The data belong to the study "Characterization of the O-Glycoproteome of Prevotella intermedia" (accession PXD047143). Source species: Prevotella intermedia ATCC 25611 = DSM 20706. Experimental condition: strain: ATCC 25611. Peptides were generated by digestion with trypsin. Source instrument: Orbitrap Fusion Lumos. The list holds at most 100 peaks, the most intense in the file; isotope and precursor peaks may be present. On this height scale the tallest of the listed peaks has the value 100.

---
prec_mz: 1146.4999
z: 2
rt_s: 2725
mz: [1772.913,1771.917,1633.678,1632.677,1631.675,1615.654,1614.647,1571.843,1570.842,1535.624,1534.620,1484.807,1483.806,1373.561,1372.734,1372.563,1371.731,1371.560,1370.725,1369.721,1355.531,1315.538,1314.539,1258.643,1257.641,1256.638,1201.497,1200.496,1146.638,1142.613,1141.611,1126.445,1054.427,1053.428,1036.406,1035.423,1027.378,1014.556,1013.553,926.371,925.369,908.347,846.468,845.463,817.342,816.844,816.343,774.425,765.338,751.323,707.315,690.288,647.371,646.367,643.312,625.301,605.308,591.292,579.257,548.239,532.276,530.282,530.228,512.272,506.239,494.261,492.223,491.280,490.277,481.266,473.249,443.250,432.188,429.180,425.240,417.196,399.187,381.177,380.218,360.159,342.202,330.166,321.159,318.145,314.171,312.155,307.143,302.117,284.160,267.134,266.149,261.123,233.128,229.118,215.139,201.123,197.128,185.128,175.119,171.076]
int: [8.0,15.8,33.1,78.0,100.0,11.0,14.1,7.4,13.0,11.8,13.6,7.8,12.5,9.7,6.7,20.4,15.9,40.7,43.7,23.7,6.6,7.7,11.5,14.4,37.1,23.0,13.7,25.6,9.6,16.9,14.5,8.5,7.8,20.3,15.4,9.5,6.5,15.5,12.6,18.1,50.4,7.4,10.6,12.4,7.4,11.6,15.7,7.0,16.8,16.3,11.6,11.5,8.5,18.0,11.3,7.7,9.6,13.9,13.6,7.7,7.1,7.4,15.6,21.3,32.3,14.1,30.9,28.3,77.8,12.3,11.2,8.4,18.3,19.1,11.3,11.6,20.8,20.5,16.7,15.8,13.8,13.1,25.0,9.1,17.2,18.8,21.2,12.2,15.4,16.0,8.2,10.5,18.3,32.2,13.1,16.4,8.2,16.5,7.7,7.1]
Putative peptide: LDLTSMPYGNFQC[+57.0215]C[+57.0215]VGQC[+71.0371]K
Reliability: moderate, 75%
Alternatives: another sequence or form [very low, 25%]
Precursor neutral mass: 2290.985 Da
Assignments:
* 321.16 = y2 +C[+71.0371]K
* 506.24 = y4 +GQ
* 605.31 = y5 +V
* 765.34 = y6 +C[+57.0215]
* 925.37 = y7 +C[+57.0215]
* 1053.43 = y8 +Q
* 1200.50 = y9 +F
* 1314.54 = y10 +N
* 1371.56 = y11 +G
* 1534.62 = y12 +Y
* 1631.68 = y13 +P
* 816.34 = y13^2
* 229.12 = b2 +LD
* 342.20 = b3 +L
* 443.25 = b4 +T
* 530.28 = b5 +S
* 432.19 = y3-17
* 908.35 = y7-17
* 1036.41 = y8-17
* 1614.65 = y13-17
* 425.24 = b4-18
* 512.27 = b5-18
* 643.31 = b6-18
* 201.12 = a2
* 312.16 = int DLT-18
* 318.15 = int PYG
* 330.17 = int DLT
* 417.20 = int DLTS
* 579.26 = int PYGNF
* 707.32 = int PYGNFQ
* 816.84 = y13^2 13C
* 817.34 = y13^2 13C2
* 926.37 = y7 13C
* 1054.43 = y8 13C
* 1201.50 = y9 13C
* 1315.54 = y10 13C
* 1372.56 = y11 13C
* 1373.56 = y11 13C2
* 1535.62 = y12 13C
* 1615.65 = y13-17 13C
* 1632.68 = y13 13C
* 1633.68 = y13 13C2